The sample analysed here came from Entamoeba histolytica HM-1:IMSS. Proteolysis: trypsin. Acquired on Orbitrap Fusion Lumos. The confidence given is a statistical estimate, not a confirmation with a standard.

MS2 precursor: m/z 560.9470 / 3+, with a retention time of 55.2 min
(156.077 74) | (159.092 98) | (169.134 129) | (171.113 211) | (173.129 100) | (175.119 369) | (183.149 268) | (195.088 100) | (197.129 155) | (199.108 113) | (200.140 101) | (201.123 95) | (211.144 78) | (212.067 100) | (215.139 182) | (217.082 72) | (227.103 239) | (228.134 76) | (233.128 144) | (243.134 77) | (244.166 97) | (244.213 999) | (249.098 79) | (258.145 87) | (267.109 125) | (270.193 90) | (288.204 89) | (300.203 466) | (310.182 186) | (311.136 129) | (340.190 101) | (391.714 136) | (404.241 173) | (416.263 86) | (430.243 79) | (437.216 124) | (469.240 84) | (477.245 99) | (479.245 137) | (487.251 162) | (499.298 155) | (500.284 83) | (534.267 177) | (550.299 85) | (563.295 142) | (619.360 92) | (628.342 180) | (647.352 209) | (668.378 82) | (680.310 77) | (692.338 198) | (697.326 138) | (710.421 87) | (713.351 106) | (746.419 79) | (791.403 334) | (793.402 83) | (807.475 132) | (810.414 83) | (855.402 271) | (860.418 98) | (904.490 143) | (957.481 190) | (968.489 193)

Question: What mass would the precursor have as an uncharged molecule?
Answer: From (m/z − 1.00728) × 3 we get 1679.819 Da.

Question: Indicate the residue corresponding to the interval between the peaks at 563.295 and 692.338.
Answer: The separation is 129.043, consistent with glutamate (E) at residue mass 129.043.

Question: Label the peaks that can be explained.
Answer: b2+ at 171.113; y1+ at 175.119; a3+ at 244.166; y2-H2O+ at 270.193; y2+ at 288.204; internal-PEI at 340.190; y3+ at 416.263; b5-H2O+ at 469.240; b5+ at 487.251; y4-CH4SO+ at 499.298; y4+ at 563.295; y5-CH4SO+ at 628.342; y5+ at 692.338; b7+ at 713.351; y6-CH4SO+ at 791.403; y6+ at 855.402; y7-CH4SO+ at 904.490; y7+ at 968.489

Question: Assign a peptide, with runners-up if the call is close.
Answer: LGTTNPEIYEM[Oxidation]QIR (prob. 0.99)